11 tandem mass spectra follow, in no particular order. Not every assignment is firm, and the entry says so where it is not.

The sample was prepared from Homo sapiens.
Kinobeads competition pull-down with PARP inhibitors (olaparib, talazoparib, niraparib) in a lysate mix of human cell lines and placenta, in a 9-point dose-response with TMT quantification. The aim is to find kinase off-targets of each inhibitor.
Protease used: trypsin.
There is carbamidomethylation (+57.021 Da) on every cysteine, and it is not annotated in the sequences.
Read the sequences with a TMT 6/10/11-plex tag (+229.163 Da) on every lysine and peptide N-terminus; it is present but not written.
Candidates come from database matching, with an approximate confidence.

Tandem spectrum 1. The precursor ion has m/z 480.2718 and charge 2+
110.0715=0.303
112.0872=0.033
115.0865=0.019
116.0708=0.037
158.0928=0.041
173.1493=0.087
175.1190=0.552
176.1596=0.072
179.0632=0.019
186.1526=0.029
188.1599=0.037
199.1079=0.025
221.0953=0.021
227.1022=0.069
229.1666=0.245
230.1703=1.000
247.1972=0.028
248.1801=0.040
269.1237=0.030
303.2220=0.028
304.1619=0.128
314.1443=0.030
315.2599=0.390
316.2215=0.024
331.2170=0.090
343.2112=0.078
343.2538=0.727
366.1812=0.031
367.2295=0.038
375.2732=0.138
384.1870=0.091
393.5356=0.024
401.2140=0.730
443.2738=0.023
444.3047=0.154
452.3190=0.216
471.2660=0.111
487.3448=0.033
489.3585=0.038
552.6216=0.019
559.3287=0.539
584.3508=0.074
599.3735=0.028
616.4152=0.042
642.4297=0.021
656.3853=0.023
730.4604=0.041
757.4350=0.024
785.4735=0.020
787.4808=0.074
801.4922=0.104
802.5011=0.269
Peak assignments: no assignments
Potential peptides: unknown
Precursor neutral mass: 958.529 Da

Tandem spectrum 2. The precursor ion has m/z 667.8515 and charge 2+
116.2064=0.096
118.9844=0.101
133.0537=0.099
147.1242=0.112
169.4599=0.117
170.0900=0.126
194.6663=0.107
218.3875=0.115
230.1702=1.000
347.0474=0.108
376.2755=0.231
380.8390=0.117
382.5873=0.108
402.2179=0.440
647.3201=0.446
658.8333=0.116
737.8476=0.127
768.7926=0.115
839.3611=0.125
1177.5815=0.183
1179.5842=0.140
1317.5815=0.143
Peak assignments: no assignments
Potential peptides: unidentified
Precursor neutral mass: 1333.688 Da

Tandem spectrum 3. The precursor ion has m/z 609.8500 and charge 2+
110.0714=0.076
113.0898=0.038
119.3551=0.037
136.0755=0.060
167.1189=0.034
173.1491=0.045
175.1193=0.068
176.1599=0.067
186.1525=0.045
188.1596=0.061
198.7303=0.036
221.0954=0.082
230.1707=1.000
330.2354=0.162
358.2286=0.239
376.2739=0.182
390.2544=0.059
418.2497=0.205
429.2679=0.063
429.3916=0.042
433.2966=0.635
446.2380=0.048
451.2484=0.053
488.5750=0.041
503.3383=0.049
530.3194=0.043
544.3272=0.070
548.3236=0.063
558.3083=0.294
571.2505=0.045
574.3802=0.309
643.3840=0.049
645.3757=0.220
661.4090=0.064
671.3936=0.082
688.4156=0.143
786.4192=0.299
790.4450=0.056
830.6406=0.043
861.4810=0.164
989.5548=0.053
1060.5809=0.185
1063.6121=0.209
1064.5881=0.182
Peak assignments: no assignments
Potential peptides: unassigned
Precursor neutral mass: 1217.685 Da

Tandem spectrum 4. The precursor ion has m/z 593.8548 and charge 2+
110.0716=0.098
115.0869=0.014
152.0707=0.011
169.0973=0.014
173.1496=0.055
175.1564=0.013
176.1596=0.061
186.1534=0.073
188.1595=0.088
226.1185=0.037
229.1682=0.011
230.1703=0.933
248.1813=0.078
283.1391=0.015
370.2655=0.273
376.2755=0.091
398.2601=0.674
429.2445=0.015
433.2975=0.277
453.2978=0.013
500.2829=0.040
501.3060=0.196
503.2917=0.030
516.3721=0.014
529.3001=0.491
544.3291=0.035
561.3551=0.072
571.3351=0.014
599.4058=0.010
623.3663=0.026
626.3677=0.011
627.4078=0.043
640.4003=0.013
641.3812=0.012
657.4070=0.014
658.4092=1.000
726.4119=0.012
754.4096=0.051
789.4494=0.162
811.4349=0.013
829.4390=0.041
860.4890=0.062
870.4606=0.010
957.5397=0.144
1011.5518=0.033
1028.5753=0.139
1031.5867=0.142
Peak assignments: no assignments
Potential peptides: no reliable match
Precursor neutral mass: 1185.695 Da

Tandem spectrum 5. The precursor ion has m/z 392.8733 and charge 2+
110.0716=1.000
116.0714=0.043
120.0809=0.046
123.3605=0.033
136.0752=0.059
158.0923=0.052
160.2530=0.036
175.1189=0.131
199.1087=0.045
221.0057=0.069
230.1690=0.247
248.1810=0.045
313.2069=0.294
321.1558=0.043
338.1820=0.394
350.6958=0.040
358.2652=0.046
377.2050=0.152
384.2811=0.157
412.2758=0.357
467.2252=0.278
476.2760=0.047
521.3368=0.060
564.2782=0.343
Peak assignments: no assignments
Potential peptides: no confident match
Precursor neutral mass: 783.732 Da

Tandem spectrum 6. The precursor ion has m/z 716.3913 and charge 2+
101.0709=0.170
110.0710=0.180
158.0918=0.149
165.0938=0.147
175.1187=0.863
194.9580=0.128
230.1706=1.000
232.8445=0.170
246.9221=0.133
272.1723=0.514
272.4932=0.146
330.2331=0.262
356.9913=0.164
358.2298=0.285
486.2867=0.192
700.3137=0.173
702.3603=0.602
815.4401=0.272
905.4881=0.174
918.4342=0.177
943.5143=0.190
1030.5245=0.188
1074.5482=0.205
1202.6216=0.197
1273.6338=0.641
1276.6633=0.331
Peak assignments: y1 +R 175.1187 | y9 1074.5482 | b1 +Q 358.2298 | b2 +Q 486.2867 | b4 +SE 702.3603 | b5 +L 815.4401 | b6 +Q 943.5143 | b7 +S 1030.5245 | y1-NH3 158.0918 | a1 330.2331 | imm Q 101.0709 | tag ion 230.1706
Potential peptides: {"QQSELQSQVR": "95%"}
Formula: C56[13C]4H103N18[15N]O21
Explained intensity: 57%
From protein: LIM and SH3 domain protein 1 (LASP1, Q14847)
Protein's organism: Homo sapiens
Precursor neutral mass: 1430.768 Da
Order not fixed by the main ion series: S3-E4, Q8-V9

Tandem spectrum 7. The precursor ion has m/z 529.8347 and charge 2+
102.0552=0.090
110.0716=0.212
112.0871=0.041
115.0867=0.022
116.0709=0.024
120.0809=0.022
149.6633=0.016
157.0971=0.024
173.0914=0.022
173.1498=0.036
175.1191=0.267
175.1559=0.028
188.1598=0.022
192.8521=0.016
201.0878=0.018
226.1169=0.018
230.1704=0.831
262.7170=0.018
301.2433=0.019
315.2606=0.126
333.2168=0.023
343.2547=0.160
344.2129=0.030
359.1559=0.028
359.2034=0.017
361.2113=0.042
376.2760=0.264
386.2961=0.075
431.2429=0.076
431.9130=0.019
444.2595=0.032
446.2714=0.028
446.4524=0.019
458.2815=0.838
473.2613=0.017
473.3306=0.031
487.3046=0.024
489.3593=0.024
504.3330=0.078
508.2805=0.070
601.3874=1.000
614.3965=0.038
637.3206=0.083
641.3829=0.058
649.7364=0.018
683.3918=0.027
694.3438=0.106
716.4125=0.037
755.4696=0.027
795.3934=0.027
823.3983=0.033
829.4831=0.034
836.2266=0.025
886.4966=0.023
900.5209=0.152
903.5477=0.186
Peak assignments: no assignments
Potential peptides: no peptide assigned
Precursor neutral mass: 1057.655 Da

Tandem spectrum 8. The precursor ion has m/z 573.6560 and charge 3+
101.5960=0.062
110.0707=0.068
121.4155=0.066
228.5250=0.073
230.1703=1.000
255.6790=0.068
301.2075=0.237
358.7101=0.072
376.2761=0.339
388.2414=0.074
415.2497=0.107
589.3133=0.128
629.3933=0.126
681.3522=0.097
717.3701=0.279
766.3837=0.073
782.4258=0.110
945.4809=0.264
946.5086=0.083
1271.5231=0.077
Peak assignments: y1 +K 376.2761 | b1 +A 301.2075 | b2 +S 388.2414 | b4 +SN 589.3133 | b5 +Q 717.3701 | b7 +ID 945.4809 | y3-NH3 629.3933 | tag ion 230.1703
Potential peptides: {"ASSNQIDQNRK": "95%"}
Formula: C65[13C]8H125N21[15N]2O24
Explained intensity: 72%
From protein: Tetratricopeptide repeat protein 14 (TTC14, Q96N46)
Protein's organism: Homo sapiens
Precursor neutral mass: 1717.946 Da
Order not fixed by the main ion series: S3-N4, I6-D7, Q8-R10

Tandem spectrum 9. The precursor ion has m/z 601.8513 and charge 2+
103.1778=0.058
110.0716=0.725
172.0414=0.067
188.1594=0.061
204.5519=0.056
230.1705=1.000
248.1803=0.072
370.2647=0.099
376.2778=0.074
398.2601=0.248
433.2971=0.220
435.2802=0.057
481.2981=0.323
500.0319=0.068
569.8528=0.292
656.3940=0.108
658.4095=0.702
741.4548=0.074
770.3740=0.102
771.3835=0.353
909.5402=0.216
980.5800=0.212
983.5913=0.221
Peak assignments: no assignments
Potential peptides: no reliable match
Precursor neutral mass: 1201.688 Da

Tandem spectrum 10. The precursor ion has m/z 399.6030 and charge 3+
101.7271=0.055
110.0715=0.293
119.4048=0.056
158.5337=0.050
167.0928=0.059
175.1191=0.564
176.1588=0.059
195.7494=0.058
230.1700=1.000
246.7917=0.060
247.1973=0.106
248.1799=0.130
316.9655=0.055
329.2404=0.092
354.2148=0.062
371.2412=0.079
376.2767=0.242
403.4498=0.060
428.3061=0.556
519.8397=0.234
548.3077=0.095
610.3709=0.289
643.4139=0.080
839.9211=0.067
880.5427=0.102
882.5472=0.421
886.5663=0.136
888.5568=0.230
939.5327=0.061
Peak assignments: no assignments
Potential peptides: no confident match
Precursor neutral mass: 1195.787 Da

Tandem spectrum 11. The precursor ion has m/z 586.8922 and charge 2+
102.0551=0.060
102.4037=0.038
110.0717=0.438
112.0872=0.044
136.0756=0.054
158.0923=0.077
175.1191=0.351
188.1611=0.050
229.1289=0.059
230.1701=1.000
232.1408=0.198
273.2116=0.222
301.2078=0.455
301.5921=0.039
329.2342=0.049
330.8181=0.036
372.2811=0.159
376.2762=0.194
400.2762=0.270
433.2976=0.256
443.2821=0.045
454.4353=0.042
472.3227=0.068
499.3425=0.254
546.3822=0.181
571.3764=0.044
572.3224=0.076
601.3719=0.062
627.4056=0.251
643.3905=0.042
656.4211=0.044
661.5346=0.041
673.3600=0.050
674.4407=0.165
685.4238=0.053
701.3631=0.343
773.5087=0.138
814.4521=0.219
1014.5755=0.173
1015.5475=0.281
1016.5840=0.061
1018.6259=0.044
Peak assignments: y1 +K 376.2762 | y2 +G 433.2976 | y3 +L 546.3822 | y4 +Q 674.4407 | y5 +V 773.5087 | b1 +A 301.2078 | b2 +V 400.2762 | b3 +V 499.3425 | b4 +Q 627.4056 | a1 273.2116 | a2 372.2811 | tag ion 230.1701
Potential peptides: {"AVVQLGK": "90%"}
Formula: C48[13C]8H99N11[15N]2O13
Explained intensity: 53%
From protein: Aurora kinase C (AURKC, Q9UQB9)
Protein's organism: Homo sapiens
Precursor neutral mass: 1171.770 Da
Order not fixed by the main ion series: none